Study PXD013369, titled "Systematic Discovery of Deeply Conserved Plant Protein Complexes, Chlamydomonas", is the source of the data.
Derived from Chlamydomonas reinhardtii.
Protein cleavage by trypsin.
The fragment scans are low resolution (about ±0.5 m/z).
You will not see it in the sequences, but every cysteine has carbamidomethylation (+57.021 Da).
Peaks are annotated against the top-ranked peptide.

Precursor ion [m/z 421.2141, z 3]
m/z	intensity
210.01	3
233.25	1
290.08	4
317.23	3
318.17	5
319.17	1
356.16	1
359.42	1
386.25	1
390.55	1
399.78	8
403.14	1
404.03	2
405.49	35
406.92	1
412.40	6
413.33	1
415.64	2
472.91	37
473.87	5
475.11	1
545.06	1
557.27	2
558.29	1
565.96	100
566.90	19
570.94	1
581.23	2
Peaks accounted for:
y3: 317.23
y8^2: 472.91
y9^2: 565.96
b2: 318.17
a2: 290.08
a3: 404.03
Putative peptide: MWNLREDGLK - 0.99
PTMs: none | Elemental formula: C55H88N16O16S | Intensity explained: 61% | Bonds covered: 3 of 9 | Source protein: Nucleotide-diphospho-sugar transferase domain-containing protein (CHLRE_02g144251v5, A0A2K3E3X2) | Protein's organism: Chlamydomonas reinhardtii | Precursor neutral mass: 1260.620 Da | Stretches of unproven order: N3-D7, G8-K10